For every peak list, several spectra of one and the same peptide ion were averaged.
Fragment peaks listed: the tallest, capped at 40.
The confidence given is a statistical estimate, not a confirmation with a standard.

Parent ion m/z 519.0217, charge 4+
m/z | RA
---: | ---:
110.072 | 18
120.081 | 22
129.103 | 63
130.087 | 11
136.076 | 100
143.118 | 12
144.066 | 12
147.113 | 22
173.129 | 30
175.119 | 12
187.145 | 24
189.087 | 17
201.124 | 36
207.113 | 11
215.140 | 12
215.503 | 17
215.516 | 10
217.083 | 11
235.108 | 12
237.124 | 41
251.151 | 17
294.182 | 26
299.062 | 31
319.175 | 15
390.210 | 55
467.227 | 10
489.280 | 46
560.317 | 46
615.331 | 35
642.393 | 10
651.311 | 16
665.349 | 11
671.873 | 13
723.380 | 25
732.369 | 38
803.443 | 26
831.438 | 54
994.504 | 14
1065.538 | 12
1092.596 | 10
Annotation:
| m/z | ion |
|---|---|
| 147.113 | y1 +K |
| 642.393 | y6 |
| 129.103 | y1-H2O |
| 130.087 | y1-NH3 |
| 237.124 | a2 |
| 120.081 | imm F |
| 136.076 | imm Y |
Possible peptides:
#1 TYSIN(+0.98)EGNYIKFPNGVKK - 0.30
#2 TYSINEGN(+0.98)YIKFPNGVKK - 0.20
#3 TYSINEGNYIKFPN(+0.98)GVKK - 0.05
Too few site-determining ions to place the modification firmly.

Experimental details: The analysed material came from Escherichia coli. Fragmentation: HCD.